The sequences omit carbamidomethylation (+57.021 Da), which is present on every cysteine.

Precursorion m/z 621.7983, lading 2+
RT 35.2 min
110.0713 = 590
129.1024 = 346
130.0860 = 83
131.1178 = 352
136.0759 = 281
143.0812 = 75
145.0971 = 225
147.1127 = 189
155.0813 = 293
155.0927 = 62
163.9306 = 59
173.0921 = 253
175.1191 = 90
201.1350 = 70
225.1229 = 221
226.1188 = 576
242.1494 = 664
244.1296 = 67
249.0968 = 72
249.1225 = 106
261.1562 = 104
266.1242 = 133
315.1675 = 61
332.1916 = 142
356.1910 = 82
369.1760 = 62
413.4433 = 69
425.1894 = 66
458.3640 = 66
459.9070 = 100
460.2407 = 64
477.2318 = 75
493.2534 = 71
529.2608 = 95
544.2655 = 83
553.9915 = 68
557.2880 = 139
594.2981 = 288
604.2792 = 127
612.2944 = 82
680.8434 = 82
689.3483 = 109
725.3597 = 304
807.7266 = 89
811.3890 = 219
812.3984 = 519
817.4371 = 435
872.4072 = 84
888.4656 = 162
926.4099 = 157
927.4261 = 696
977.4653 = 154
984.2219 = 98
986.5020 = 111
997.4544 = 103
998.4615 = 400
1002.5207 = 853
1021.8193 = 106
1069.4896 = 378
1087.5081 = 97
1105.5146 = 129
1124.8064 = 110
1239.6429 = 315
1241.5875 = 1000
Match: HQCTEEVLAR - 90%
Mods: only the fixed ones
Molecular formula: C50H83N17O18S
Calculated mass: 1241.5823 Da
Mass error: -0.2 ppm
Backbone bonds with an ion: 5 of 9
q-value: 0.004
From protein: GH27858p (Dmel\CG3345, Q9VPM3)
Protein positions: 175-184
Species: Drosophila melanogaster
Observed mass: 1241.582 Da
Annotated peaks:
  110.0713 immonium H
  175.1191 y1
  249.0968 b2-NH3
  266.1242 b2
  544.2655 y9-H2O²⁺
  817.4371 y7
  977.4653 y8
  997.4544 b8
  1087.5081 y9-H2O
  1105.5146 y9

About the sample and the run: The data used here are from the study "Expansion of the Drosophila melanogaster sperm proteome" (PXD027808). Species: Drosophila melanogaster. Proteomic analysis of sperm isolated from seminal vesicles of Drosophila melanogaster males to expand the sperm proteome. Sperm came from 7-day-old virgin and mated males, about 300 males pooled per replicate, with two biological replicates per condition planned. Recorded for this sample: strain: w1118; material: sperm from seminal vesicles; time: 7 days old; medium: cornmeal medium. Proteins were cut into peptides with trypsin. Tandem mass spectra were obtained on Q Exactive.